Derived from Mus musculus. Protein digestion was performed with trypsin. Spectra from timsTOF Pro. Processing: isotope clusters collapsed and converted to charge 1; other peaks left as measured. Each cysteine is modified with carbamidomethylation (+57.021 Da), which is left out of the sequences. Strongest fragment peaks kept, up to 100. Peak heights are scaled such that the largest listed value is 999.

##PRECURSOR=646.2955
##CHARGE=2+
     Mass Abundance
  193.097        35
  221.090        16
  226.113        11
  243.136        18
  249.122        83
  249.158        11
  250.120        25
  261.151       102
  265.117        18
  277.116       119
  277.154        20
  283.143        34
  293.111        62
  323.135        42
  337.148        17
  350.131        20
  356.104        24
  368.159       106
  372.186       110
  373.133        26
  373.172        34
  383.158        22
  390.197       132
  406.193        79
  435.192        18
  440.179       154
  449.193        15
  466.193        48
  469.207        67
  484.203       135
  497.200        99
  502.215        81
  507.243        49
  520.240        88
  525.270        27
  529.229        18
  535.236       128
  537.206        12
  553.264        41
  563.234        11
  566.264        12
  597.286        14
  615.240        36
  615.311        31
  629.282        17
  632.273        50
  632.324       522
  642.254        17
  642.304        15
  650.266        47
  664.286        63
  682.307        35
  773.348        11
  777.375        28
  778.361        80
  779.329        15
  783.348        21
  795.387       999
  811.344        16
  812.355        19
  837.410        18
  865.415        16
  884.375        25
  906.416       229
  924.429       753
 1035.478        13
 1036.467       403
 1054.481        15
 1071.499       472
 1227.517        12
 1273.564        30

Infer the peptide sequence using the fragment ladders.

The neutral mass is 1290.576 Da for the 2+ precursor at m/z 646.2955.

The y series is read from the C-terminus and starts from water plus a proton (19.018):
y2 261.151: +242.133 = a gap that could be E + L/I, or K + N
y3 390.197: +129.046 = E
y5 632.324: +242.127 = a gap that could be E + L/I, or K + N
y6 795.387: +163.063 = Y
y7 924.429: +129.042 = E
y8 1071.499: +147.070 = F
The whole peptide (MH+) lies 220.08 above the last y ion, matching a gap that could be G + Y

b ions in order from the N-terminus, measured from a proton (1.007):
b2 221.090: +220.083 = a gap that could be G + Y
b3 368.159: +147.069 = F
b4 497.200: +129.041 = E
b6 773.348: +276.148 = a gap that could be L/I + Y

The complement of y 632.324 lies 113.08 from b 773.348: L/I
The complement of y 390.197 lies 129.05 from b 773.348: E

Combined: {220.083}FEYLEE{242.133}. These steps give only the mass of each gap. Read L as L or I.

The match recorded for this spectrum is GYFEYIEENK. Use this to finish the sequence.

GY accounts for the 220.083 gap (calc. 220.085).
NK accounts for the 242.133 gap (calc. 242.138).
The peptide's calculated mass is 1290.577 Da.

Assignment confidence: high, 99%
Annotated peaks: 261.151 [y2]; 390.197 [y3]; 632.324 [y5]; 795.387 [y6]; 924.429 [y7]; 1071.499 [y8]; 221.090 [b2]; 368.159 [b3]; 497.200 [b4]; 773.348 [b6]; 372.186 [y3-H2O]; 373.172 [y3-NH3]; 502.215 [y4-NH3]; 777.375 [y6-H2O]; 778.361 [y6-NH3]; 906.416 [y7-H2O]; 642.254 [b5-H2O]; 884.375 [b7-H2O]; 193.097 [a2]; 469.207 [a4]; 249.122 [int. FE-CO]; 249.158 [int. YI-CO]; 265.117 [int. EY-CO]; 277.116 [int. FE]; 277.154 [int. YI]; 293.111 [int. EY]; 373.133 [int. EEN]; 406.193 [int. EYI]; 440.179 [int. YFE]; 535.236 [int. EYIE]; 553.264 [int. FEYI]